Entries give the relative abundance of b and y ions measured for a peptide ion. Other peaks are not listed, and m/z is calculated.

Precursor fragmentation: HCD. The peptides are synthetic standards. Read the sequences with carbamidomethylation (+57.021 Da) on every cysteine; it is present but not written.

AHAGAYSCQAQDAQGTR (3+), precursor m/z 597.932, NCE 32
175.119|12 [y1], 209.103|28 [b2], 231.127|1 [y4++], 276.167|5 [y2], 280.140|12 [b3], 286.135|7 [b6++], 329.651|18 [b7++], 333.188|41 [y3]
337.162|8 [b4], 388.188|4 [y7++], 408.199|32 [b5], 409.666|7 [b8++], 461.247|25 [y4], 473.695|10 [b9++], 509.214|12 [b10++], 532.284|65 [y5]
567.751|2 [y10++], 571.262|59 [b6], 630.757|2 [b12++], 647.311|100 [y6], 658.294|41 [b7], 728.318|2 [y13++], 775.369|93 [y7], 809.339|2 [b16++]
818.325|16 [b8], 846.406|72 [y8], 946.384|20 [b9], 974.465|15 [y9], 1017.421|12 [b10], 1134.496|1 [y10], 1145.479|1 [b11]

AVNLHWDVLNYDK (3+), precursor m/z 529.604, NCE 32
147.113|19 [y1], 171.113|37 [b2], 262.140|29 [y2], 285.156|5 [b3], 326.669|1 [y5++], 418.706|2 [b7++], 425.203|21 [y3], 535.299|5 [b5]
539.246|36 [y4], 595.285|100 [y9++], 651.828|13 [y10++], 652.330|38 [y5], 708.849|72 [y11++], 721.378|2 [b6], 751.398|17 [y6], 758.383|18 [y12++]
836.405|16 [b7], 866.425|30 [y7], 935.473|8 [b8], 1052.505|56 [y8], 1189.564|16 [y9]

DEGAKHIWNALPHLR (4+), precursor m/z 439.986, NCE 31
175.119|10 [y1], 213.135|3 [y3++], 245.077|10 [b2], 261.661|24 [y4++], 288.203|9 [y2], 302.098|2 [b3], 318.203|1 [y5++], 373.886|1 [y9+++]
410.743|2 [y7++], 425.262|14 [y3], 469.230|1 [b8++], 503.783|3 [y8++], 504.956|6 [y13+++], 522.315|100 [y4], 526.251|7 [b9++], 561.770|8 [b10++]
628.854|2 [y10++], 635.399|6 [y5], 638.289|2 [b6], 706.436|6 [y6], 751.373|3 [b7], 820.479|5 [y7], 1006.558|2 [y8]

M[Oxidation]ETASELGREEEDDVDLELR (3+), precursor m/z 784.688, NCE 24
175.119|4 [y1], 277.085|57 [b2], 288.203|10 [y2], 378.133|21 [b3], 417.246|4 [y3], 449.170|8 [b4], 496.229|2 [b9++], 530.330|14 [y4]
536.202|3 [b5], 560.751|2 [b10++], 625.272|6 [b11++], 645.357|20 [y5], 665.245|2 [b6], 689.793|6 [b12++], 744.425|11 [y6], 747.307|5 [b13++]
759.358|4 [y12++], 778.329|4 [b7], 787.868|37 [y13++], 804.820|12 [b14++], 844.410|29 [y14++], 854.354|5 [b15++], 859.452|8 [y7], 908.932|22 [y15++]
911.868|3 [b16++], 952.448|63 [y16++], 974.479|10 [y8], 987.966|65 [y17++], 1038.490|100 [y18++], 1103.011|11 [y19++], 1103.521|17 [y9], 1232.564|1 [y10]
1361.607|1 [y11]

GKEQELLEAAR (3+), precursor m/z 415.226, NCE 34
159.100|1 [y3++], 175.119|41 [y1], 186.124|14 [b2], 246.156|15 [y2], 286.637|2 [b5++], 315.166|6 [b3], 317.193|53 [y3], 443.225|8 [b4]
446.236|100 [y4], 559.320|56 [y5], 572.267|17 [b5], 672.404|5 [y6], 685.352|12 [b6], 798.436|1 [b7]

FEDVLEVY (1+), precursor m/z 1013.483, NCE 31
182.081|6 [y1], 277.118|30 [b2], 281.150|9 [y2], 392.145|100 [b3], 491.214|29 [b4], 604.298|11 [b5], 733.340|11 [b6]

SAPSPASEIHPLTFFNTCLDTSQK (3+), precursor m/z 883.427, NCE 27
147.113|2 [y1], 159.076|12 [b2], 256.129|7 [b3], 275.171|2 [y2], 343.161|5 [b4], 362.203|3 [y3], 463.251|7 [y4], 476.724|2 [y8++]
578.278|6 [y5], 691.362|5 [y6], 731.338|1 [y12++], 836.406|17 [y14++], 851.393|9 [y7], 904.935|5 [y15++], 952.440|9 [y8], 961.477|5 [y16++]
1025.999|2 [y17++], 1066.483|12 [y9], 1069.515|12 [y18++], 1105.033|9 [y19++], 1153.560|100 [y20++], 1197.076|22 [y21++], 1213.552|7 [y10], 1245.602|28 [y22++]
1360.620|3 [y11], 1461.668|6 [y12], 1671.805|9 [y14], 1808.864|1 [y15]

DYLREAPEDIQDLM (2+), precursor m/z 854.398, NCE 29
150.058|15 [y1], 263.142|24 [y2], 279.098|6 [b2], 378.169|4 [y3], 392.182|4 [b3], 506.228|10 [y4], 545.246|27 [b9++], 548.283|6 [b4]
601.788|14 [b10++], 665.817|9 [b11++], 677.325|11 [b5], 723.331|30 [b12++], 748.362|100 [b6], 779.873|9 [b13++], 845.415|8 [b7], 960.434|15 [y8]
974.458|22 [b8], 1089.485|61 [b9], 1202.569|44 [b10], 1330.627|19 [b11], 1445.654|22 [b12]